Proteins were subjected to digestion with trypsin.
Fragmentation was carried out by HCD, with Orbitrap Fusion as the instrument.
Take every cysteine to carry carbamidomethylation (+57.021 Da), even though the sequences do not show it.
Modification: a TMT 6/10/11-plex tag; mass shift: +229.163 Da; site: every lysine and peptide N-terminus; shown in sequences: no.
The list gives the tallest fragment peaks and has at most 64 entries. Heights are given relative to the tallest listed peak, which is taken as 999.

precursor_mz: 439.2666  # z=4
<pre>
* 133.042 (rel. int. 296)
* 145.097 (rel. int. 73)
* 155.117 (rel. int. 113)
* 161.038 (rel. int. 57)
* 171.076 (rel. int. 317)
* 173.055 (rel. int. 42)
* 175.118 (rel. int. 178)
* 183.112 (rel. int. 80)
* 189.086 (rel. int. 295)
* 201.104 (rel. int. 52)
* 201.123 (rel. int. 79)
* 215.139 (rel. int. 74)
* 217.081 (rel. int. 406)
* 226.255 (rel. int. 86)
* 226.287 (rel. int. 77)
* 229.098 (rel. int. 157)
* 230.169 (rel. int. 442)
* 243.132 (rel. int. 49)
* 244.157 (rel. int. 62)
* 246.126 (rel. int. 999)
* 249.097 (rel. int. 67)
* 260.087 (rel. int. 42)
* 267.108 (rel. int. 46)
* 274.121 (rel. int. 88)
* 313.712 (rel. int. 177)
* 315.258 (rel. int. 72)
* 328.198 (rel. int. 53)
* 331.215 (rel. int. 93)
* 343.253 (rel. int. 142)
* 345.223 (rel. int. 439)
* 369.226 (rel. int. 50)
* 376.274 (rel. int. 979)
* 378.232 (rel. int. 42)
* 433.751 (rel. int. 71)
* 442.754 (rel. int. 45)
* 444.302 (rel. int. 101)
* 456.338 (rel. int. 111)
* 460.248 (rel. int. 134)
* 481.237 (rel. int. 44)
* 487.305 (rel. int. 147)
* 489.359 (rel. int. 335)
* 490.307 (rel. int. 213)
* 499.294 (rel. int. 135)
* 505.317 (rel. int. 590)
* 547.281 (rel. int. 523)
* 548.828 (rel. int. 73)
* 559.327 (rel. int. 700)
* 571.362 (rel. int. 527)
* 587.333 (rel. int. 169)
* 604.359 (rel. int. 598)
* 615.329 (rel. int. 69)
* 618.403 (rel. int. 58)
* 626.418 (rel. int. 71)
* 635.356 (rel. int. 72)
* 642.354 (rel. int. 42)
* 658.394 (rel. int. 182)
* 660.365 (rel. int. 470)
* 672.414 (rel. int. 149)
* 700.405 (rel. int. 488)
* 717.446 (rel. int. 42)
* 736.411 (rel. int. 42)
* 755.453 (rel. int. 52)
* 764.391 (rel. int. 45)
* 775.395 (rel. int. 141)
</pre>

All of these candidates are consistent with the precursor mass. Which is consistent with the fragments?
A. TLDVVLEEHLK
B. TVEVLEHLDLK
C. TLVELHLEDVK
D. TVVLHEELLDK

A, that is, TLDVVLEEHLK.

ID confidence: secure
Peak identities: whole tag at 230.169, y3++ at 313.712, b1 at 331.215, y4-H2O++ at 369.226, y1 at 376.274, y4++ at 378.232, y5-H2O++ at 433.751, y5++ at 442.754, b2 at 444.302, y2 at 489.359, y6++ at 499.294, y7++ at 548.828, b3 at 559.327, y3 at 626.418, b4 at 658.394, y4 at 755.453